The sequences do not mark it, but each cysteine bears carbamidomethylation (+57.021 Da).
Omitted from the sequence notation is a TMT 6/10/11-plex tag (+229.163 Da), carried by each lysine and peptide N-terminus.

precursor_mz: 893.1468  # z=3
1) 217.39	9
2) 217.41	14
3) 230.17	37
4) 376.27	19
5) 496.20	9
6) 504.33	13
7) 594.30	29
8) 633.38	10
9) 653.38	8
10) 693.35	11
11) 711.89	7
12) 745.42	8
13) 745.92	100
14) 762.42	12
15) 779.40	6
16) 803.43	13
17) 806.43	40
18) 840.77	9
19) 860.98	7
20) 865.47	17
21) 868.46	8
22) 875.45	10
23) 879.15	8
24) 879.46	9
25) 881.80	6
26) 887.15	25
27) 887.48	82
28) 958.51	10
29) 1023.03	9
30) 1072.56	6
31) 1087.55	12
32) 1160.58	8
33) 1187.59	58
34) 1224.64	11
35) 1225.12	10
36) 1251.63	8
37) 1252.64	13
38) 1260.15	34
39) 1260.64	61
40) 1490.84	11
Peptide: LWREEEDGQWKEEQK (99%)
PTMs: only the fixed ones; Formula: C111[13C]12H188N27[15N]3O36; Monoisotopic mass: 2676.4116 Da; Error: +2.6 ppm; Intensity explained: 58%; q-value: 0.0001; Protein match: Protein SEC13 homolog (Sec13, Q5XFW8); Position in protein: 193-207; Neutral mass: 2676.419 Da
Assignments:
- 745.92: y8^2
- 887.48: precursor-17^3
- 1187.59: b7
- 230.17: whole tag
- 594.30: b7^2
- 887.15: precursor-18^3
- 376.27: y1
- 504.33: y2
- 803.43: y9^2
- 1087.55: b13^2
- 762.42: y4
- 1490.84: y8
- 958.51: b11^2
- 633.38: y3
- 1023.03: b12^2
- 653.38: y6^2
- 1072.56: b6

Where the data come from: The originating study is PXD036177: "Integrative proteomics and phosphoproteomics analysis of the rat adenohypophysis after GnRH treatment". Species of origin: Rattus norvegicus. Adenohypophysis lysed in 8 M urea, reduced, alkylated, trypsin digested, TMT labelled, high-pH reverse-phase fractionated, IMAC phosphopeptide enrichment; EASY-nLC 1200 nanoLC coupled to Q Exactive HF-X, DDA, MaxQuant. Experimental condition: material: adenohypophysis; multiplexed conditions: negative control and GnRH (gonadorelin) treated. Protease: trypsin. MS2 fragmentation method: HCD.